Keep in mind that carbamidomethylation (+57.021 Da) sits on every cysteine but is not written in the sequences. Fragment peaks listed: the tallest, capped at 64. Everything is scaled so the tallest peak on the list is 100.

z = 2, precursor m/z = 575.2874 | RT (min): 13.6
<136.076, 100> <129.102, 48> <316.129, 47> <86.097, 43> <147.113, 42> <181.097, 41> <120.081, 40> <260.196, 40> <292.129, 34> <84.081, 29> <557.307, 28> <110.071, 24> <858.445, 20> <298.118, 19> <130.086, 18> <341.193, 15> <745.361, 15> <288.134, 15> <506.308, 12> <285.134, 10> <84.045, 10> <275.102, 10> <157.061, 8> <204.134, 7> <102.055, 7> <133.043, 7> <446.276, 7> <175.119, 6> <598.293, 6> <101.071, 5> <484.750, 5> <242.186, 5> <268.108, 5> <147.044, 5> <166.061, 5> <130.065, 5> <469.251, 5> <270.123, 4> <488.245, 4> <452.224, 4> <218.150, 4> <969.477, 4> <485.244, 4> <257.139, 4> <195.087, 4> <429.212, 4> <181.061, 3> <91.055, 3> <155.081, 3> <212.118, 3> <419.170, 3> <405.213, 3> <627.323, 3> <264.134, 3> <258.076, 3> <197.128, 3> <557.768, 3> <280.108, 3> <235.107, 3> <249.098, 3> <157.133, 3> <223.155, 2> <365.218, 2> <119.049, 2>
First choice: YQLFEQHGK
Confidence: 99%
Modified residues: none
Monoisotopic mass: 1148.5615 Da
Bond coverage: 7 of 8
Taxon: Acetivibrio thermocellus
Labelled peaks: immonium Y (136.076), y1-18 (129.102), immonium L/I (86.097), y1 (147.113), immonium F (120.081), b2 (292.129), immonium K-17 (84.081), immonium H (110.071), y7 (858.445), y1-17 (130.086), y3 (341.193), y6 (745.361), immonium E-18 (84.045), b2-17 (275.102), y2 (204.134), immonium E (102.055), y5 (598.293), immonium Q (101.071), y8-18^2 (484.750), y4 (469.251), y4-17 (452.224), y8-17 (969.477), y8-17^2 (485.244), internal-HG (195.087), b3 (405.213), a2 (264.134)

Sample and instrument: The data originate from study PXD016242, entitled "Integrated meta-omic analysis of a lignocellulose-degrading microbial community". Sample details: organism: SEM1b microbial consortium (Ruminiclostridium thermocellum, Coprothermobacter proteolyticus, Methanothermobacter thermautotrophicus and others); material: cells from culture; medium: spruce cellulose medium; time: 13 h. Protein digestion was performed with trypsin. Data were collected with HCD fragmentation on Q Exactive.